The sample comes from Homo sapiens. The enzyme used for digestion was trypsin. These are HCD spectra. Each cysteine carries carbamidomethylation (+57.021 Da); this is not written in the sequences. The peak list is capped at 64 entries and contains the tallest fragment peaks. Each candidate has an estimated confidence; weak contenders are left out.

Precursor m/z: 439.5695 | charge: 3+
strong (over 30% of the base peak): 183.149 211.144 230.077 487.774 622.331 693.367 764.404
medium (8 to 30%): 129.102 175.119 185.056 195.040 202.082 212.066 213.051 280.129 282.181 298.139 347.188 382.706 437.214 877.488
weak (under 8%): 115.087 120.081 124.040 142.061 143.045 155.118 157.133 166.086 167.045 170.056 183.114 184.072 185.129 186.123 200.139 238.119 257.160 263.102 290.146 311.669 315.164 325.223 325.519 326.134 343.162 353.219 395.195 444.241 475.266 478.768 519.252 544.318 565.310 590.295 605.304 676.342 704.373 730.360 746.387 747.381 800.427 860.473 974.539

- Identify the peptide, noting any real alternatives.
  DNIPLAAGKFDR, near certain

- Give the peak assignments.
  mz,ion
175.12,y1
290.15,y2
437.21,y3
565.31,y4
622.33,y5
311.67,y5++
693.37,y6
347.19,y6++
764.40,y7
382.71,y7++
877.49,y8
974.54,y9
487.77,y9++
325.52,y9+++
544.32,y10++
230.08,b2
343.16,b3
605.30,y5-NH3
676.34,y6-NH3
746.39,y7-H2O
747.38,y7-NH3
478.77,y9-H2O++
212.07,b2-H2O
213.05,b2-NH3
326.13,b3-NH3
202.08,a2
315.16,a3
157.13,internal LA-CO
183.15,internal IP-CO
185.13,internal LA
186.12,internal GK
211.14,internal IP
257.16,internal AGK
263.10,internal FD
282.18,internal PLA
353.22,internal PLAA
120.08,imm(F)